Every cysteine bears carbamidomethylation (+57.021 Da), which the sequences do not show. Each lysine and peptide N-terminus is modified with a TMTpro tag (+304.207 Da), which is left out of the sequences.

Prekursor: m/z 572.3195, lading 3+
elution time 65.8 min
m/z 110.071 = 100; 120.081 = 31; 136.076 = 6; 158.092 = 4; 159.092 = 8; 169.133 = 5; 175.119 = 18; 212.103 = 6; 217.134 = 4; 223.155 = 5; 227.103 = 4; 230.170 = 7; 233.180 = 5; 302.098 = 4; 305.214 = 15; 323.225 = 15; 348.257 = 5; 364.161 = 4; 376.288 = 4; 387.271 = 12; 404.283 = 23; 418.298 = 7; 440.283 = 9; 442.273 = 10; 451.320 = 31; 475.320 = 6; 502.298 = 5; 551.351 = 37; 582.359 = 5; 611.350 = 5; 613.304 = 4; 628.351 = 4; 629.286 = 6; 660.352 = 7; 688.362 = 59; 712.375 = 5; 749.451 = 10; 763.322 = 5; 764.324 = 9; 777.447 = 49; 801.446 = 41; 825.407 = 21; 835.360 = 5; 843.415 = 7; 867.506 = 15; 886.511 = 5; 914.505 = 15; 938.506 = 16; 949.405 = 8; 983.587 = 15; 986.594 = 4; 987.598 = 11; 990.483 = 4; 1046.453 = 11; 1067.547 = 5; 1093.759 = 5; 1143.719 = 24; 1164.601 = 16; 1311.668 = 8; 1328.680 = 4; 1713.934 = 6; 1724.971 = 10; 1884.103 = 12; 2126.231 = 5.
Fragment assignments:
ion	m/z
y1	175.119
y3	387.271
y4	502.298
y6	688.362
y7	801.446
y8	938.506
y9	1067.547
y10	1164.601
y11	1311.668
b1	404.283
b2	551.351
b4	777.447
b5	914.505
b9	1328.680
y1-NH3	158.092
a1	376.288
a4	749.451
a5	886.511
int(PE)	227.103
int(GED)	302.098
int(PEH)	364.161
H immonium	110.071
F immonium	120.081
tag ion	305.214
Peptide candidates:
1) VFPEHIGEDVLR	99%
Mods: only the fixed ones
Chemical formula: C72[13C]7H124N18[15N]2O22
Error: -0.5 ppm
Matched intensity: 59%
Protein's organism: Rattus norvegicus

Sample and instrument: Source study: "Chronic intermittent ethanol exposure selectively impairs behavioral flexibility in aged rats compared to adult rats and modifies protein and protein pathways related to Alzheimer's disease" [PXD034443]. Sample: Rattus norvegicus. Enzymatic digestion was performed using trypsin. Analysis was carried out on Q Exactive HF.